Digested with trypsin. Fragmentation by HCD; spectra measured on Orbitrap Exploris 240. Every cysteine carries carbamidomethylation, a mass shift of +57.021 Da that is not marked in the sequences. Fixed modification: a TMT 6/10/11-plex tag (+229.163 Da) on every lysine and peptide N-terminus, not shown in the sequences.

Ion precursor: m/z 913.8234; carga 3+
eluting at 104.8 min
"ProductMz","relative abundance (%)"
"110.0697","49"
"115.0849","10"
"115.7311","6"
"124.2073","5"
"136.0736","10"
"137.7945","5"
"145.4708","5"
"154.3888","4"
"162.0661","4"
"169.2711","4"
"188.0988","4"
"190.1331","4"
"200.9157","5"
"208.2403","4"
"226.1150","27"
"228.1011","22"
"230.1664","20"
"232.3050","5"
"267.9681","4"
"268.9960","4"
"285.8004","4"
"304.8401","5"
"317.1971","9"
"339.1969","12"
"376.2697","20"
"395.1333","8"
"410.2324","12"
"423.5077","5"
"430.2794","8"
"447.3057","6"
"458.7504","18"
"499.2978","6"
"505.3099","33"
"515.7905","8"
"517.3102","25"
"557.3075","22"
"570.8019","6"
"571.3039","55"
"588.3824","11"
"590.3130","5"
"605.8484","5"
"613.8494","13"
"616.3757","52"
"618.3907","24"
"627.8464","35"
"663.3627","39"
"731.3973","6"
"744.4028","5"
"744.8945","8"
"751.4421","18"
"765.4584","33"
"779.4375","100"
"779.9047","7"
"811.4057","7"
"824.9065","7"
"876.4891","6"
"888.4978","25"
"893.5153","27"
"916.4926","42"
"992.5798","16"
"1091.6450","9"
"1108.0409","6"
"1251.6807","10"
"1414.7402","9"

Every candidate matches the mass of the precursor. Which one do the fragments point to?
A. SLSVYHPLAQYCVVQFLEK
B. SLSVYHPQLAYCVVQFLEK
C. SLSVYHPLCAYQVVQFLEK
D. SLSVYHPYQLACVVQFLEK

Choice B (SLSVYHPQLAYCVVQFLEK). Matched b and y ions: 19 for A, 21 for B, 15 for C and 17 for D.

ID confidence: very high
Peak labels: 110.0697 (H immonium), 136.0736 (Y immonium), 226.1150 (int(PQ)), 230.1664 (whole tag), 317.1971 (b1), 339.1969 (int(PQL)), 376.2697 (y1), 395.1333 (int(AYC)), 410.2324 (int(PQLA)), 430.2794 (b2), 458.7504 (b6^2+), 499.2978 (b3-18), 505.3099 (y2), 517.3102 (b3), 571.3039 (b8^2+), 588.3824 (a4), 616.3757 (b4), 618.3907 (y3), 627.8464 (b9^2+), 663.3627 (b10^2+), 744.8945 (b11^2+), 751.4421 (a5), 765.4584 (y4), 779.4375 (b5), 824.9065 (b12^2+), 876.4891 (y5-17), 888.4978 (a6), 893.5153 (y5), 916.4926 (b6), 992.5798 (y6), 1091.6450 (y7), 1251.6807 (y8), 1414.7402 (y9)